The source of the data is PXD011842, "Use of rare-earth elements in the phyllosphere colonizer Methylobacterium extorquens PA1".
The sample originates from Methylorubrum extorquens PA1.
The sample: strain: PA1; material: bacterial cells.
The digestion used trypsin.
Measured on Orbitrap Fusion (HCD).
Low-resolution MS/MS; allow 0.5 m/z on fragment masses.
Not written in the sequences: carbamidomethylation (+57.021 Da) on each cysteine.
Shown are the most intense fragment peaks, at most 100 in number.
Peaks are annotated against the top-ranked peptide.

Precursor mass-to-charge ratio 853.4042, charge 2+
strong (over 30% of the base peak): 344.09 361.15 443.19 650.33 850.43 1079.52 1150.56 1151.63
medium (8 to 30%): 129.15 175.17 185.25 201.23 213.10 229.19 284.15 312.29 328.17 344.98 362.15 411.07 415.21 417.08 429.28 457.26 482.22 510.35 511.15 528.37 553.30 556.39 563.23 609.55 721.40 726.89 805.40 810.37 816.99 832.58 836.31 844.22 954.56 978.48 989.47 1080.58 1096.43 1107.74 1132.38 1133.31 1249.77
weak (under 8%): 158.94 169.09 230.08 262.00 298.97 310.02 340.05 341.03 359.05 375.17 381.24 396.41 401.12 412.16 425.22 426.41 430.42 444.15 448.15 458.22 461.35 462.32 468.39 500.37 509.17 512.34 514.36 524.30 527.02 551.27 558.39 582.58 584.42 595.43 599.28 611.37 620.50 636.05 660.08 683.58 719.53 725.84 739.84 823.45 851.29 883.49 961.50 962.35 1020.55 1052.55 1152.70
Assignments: 175.17 is y1, 361.15 is y2, 563.23 is y4, 650.33 is y5, 721.40 is y6, 850.43 is y7, 978.48 is y8, 1079.52 is y9, 1150.56 is y10, 1249.77 is y11, 229.19 is b2, 344.09 is b3, 457.26 is b4, 556.39 is b5, 961.50 is y8-NH3, 201.23 is a2, 429.28 is a4, 528.37 is a5, 362.15 is y2 13C, 851.29 is y7 13C, 1080.58 is y9 13C, 1151.63 is y10 13C
Possible sequences: {"LDDLVATQEASSDWR": "firm"}
Matched intensity: 49% | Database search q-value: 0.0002 | Protein: Shikimate kinase (aroK, A0A2N9ASR7) | Protein's organism: Methylorubrum extorquens | Measured neutral mass: 1704.794 Da | Order not shown by the fragments: L1-D2, S12-D13